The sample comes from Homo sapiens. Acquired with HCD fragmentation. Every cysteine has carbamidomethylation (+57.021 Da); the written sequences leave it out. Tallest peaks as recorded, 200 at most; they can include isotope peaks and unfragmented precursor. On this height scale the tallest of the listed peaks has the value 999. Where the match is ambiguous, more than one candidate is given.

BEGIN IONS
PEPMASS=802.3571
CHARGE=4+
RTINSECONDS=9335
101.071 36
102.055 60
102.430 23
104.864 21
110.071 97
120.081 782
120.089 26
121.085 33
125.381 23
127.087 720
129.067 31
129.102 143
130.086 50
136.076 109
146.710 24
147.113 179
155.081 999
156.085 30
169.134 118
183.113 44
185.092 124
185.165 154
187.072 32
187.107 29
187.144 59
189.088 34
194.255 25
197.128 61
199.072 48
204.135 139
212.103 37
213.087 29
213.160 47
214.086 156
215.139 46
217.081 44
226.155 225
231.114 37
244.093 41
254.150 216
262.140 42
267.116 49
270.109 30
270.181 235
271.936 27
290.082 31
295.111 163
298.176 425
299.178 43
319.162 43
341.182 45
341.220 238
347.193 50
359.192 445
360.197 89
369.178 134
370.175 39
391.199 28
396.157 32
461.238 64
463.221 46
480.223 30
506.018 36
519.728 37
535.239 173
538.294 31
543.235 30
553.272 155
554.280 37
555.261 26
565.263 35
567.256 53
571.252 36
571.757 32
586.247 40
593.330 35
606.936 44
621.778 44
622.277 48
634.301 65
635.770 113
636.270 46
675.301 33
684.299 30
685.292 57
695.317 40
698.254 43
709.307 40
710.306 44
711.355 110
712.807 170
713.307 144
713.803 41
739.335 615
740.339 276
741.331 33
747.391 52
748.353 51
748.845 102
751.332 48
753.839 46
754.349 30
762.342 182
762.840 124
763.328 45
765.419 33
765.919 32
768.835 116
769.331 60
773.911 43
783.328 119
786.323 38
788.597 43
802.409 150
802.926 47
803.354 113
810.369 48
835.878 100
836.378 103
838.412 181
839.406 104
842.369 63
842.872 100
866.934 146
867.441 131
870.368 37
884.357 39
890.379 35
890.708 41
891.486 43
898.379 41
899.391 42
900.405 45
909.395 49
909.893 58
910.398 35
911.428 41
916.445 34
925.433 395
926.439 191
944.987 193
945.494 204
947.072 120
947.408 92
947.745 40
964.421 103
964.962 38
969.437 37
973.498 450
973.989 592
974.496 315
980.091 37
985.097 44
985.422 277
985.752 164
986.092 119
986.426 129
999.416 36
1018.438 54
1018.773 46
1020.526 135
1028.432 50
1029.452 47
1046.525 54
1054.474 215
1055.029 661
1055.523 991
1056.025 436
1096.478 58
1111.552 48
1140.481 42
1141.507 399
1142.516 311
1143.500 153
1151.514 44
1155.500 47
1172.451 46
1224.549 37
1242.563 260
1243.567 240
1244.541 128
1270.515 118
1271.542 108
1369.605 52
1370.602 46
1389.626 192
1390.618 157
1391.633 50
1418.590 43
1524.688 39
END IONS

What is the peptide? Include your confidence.
GPVDGLCDHSLSEGVFM(ox)FTSESVGEGHPDK
Probability correct: 99%
Next best: none

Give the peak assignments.
102.055  immonium E
110.071  immonium H
120.081  immonium F
121.085  immonium F iso1
127.087  a2
129.102  y1-H2O
130.086  y1-NH3
147.113  y1
155.081  b2
156.085  b2 iso1
169.134  int(PV-CO)
185.092  int(PD-CO)
187.072  int(EG)
187.107  int(SV)
189.088  int(TS)
197.128  int(PV)
199.072  int(SE-H2O)
213.087  int(PD)
217.081  int(SE)
226.155  a3
244.093  int(GEG)
254.150  b3
262.140  y2
267.116  int(FM(ox)-CO)
295.111  int(FM(ox))
341.182  y3-H2O
359.192  y3
360.197  y3 iso1
369.178  b4
370.175  y7(2+)
396.157  int(M(ox)FT)
463.221  y9(2+)
553.272  y5
554.280  y5 iso1
567.256  b11-H2O(2+)
571.252  y11(2+)
571.757  y11(2+) iso1
621.778  y12(2+)
622.277  y12(2+) iso1
684.299  b13(2+)
695.317  y13(2+)
712.807  b14(2+)
713.307  b14(2+) iso1
713.803  b14(2+) iso2
739.335  y7
740.339  y7 iso1
762.342  b15(2+)
762.840  b15(2+) iso1
768.835  y14(2+)
769.331  y14(2+) iso1
810.369  y15-CH4SO(2+)
835.878  b16(2+)
836.378  b16(2+) iso1
838.412  y8
842.369  y15(2+)
842.872  y15(2+) iso1
909.395  b17(2+)
909.893  b17(2+) iso1
910.398  b17(2+) iso2
925.433  y9
926.439  y9 iso1
985.097  y27(3+)
1054.474  y10
1141.507  y11
1142.516  y11 iso1
1151.514  b11
1224.549  y12-H2O
1242.563  y12
1243.567  y12 iso1
1389.626  y13
1390.618  y13 iso1
1391.633  y13 iso2

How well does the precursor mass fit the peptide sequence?
theoretical_mz=802.3565; error=+0.8 ppm.

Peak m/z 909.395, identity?
m/z 909.395 corresponds to b17(2+), i.e. the first 17 residues (GPVDGLCDHSLSEGVFM), charge 2+.